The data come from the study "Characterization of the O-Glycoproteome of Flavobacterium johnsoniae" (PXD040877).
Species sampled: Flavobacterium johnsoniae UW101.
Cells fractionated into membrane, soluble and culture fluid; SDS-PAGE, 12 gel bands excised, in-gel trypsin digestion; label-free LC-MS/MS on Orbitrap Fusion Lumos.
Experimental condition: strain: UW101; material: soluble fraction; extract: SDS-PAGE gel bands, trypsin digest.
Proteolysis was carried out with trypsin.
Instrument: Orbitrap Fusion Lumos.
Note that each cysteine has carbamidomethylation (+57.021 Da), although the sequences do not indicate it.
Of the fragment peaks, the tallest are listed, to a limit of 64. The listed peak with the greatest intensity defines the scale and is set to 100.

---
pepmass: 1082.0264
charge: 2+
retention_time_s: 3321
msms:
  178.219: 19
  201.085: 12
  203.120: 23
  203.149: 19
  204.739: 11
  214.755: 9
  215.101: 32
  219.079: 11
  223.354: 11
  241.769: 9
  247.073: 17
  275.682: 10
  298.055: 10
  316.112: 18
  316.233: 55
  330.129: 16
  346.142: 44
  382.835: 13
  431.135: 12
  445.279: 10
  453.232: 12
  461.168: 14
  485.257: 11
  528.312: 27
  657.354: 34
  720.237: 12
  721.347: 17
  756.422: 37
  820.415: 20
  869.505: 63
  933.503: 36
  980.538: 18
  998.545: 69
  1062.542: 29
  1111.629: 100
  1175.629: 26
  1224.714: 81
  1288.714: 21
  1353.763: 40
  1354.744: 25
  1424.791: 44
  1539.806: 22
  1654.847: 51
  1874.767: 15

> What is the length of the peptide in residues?
18 amino acid residues.

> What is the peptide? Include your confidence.
* VDMVDDAELLELVEM[Oxidation]EIR[Dimethyl] - good, 90%

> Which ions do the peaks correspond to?
y1 at 203.149; b2 at 215.101; DAE internal at 316.112; y2 at 316.233; VDD internal at 330.129; b3 at 346.142; y3 at 445.279; DMVD internal at 461.168; ELLE internal at 485.257; y4-CH4SO at 528.312; y5-CH4SO at 657.354; y5 at 721.347; y6-CH4SO at 756.422; y6 at 820.415; y7-CH4SO at 869.505; y7 at 933.503; y8-CH4SO at 998.545; y8 at 1062.542; y9-CH4SO at 1111.629; y9 at 1175.629; y10-CH4SO at 1224.714; y10 at 1288.714; y11-CH4SO at 1353.763; y12-CH4SO at 1424.791; y14-CH4SO at 1654.847

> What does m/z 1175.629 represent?
The peak at m/z 1175.629 comes from y9, that is, the last 9 residues (LELVEMEIR), charge 1+.

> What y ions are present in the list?
y1, y2, y3, y5, y6, y7, y8, y9 and y10.

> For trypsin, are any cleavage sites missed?
Zero missed sites.

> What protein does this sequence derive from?
Elongation factor Tu (tuf, A5FIJ9), residues 138 to 155.